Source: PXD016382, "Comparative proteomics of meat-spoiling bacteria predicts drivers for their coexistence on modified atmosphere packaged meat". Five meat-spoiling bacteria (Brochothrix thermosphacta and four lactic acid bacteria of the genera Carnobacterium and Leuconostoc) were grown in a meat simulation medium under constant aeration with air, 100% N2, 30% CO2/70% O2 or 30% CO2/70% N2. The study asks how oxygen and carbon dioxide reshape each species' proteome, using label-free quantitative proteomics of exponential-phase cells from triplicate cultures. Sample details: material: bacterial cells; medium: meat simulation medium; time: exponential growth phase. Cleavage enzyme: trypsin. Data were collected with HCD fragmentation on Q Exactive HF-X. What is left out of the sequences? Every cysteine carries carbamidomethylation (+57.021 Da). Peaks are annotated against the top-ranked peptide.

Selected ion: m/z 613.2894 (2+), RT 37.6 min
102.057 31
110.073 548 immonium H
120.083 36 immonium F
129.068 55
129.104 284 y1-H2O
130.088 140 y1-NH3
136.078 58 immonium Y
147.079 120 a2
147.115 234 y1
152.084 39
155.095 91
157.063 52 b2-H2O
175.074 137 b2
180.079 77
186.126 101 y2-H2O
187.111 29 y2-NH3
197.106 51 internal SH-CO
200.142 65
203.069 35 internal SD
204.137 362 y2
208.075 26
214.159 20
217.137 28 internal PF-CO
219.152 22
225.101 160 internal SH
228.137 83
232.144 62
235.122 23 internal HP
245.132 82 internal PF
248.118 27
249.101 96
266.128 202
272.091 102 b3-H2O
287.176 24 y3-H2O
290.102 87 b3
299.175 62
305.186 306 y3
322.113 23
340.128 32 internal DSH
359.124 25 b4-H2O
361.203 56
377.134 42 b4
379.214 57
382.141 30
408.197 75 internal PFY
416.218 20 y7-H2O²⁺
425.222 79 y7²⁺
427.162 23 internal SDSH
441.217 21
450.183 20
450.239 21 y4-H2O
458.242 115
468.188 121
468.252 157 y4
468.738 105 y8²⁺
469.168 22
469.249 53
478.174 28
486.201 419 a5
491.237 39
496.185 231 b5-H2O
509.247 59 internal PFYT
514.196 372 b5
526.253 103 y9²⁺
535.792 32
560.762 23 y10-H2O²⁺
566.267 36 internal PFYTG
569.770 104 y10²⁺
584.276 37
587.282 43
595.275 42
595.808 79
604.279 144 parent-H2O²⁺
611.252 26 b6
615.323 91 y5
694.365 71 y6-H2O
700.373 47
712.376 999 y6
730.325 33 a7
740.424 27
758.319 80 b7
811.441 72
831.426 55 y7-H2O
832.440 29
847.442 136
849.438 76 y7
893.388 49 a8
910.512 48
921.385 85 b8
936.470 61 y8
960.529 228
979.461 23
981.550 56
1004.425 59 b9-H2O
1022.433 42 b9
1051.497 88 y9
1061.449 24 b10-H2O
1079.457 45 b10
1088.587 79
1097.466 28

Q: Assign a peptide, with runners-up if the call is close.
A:
1. SSDSHPFYTGK - 99%

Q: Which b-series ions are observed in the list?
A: b2, b3, b4, b5, b6, b7, b8, b9 and b10.